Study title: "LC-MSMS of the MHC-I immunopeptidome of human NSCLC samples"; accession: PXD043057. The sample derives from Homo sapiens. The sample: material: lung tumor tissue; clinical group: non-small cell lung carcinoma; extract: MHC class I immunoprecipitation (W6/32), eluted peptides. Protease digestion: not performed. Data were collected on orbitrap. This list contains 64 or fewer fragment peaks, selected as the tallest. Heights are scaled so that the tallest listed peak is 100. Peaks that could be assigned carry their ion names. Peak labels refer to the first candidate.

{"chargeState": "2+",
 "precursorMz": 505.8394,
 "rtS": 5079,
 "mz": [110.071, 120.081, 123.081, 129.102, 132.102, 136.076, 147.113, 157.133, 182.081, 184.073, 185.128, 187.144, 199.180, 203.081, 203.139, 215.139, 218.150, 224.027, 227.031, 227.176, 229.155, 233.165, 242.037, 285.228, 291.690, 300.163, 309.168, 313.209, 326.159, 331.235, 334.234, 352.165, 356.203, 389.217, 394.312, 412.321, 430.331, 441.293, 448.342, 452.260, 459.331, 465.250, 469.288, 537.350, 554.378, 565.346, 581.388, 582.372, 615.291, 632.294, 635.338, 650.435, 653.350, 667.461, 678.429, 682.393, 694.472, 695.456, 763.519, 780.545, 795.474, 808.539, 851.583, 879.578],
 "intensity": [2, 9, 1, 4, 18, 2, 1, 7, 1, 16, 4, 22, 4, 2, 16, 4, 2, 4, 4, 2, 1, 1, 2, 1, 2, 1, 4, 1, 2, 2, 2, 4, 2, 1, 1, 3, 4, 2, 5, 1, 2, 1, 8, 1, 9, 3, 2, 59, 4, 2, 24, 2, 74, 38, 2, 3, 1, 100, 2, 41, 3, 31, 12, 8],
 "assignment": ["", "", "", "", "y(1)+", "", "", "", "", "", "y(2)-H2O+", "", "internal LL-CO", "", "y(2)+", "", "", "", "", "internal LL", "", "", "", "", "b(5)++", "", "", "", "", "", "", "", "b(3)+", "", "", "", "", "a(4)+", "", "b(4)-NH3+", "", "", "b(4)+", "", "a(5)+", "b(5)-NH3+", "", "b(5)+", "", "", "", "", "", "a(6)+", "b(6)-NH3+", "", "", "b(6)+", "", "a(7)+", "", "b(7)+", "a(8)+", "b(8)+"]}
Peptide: RQALLLLAL, high, 99%
Mods: none; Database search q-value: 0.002; Measured neutral mass: 1009.664 Da; Residues whose order the peaks leave open: R1-A3